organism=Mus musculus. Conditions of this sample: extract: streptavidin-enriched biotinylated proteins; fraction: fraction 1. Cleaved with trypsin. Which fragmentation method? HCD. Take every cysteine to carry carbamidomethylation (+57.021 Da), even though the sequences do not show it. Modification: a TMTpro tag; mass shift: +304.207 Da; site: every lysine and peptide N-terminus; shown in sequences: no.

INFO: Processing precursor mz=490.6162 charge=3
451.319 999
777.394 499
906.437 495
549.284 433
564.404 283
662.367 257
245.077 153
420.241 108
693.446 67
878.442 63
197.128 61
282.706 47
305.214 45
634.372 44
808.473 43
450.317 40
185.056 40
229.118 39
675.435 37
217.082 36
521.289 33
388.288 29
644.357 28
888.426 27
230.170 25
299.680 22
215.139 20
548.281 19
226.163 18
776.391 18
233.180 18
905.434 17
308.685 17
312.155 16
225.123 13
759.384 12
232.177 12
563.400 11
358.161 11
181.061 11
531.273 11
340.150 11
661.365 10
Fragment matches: 217.082 [int. DE-28], 226.163 [y1(2+)], 229.118 [int. LD], 245.077 [int. DE], 282.706 [y2(2+)], 305.214 [cleaved tag], 340.150 [int. ELD-18], 358.161 [int. ELD], 420.241 [b1], 451.319 [y1], 521.289 [a2], 531.273 [b2-18], 549.284 [b2], 564.404 [y2], 634.372 [a3], 644.357 [b3-18], 662.367 [b3], 675.435 [y3-18], 693.446 [y3], 759.384 [b4-18], 777.394 [b4], 808.473 [y4], 878.442 [a5], 888.426 [b5-18], 906.437 [b5]
Sequence: DELDELK - very strong
Mods: only the fixed ones | Elemental formula: C52[13C]14H110N10[15N]4O22 | Intensity explained: 90% | Observed mass: 1468.827 Da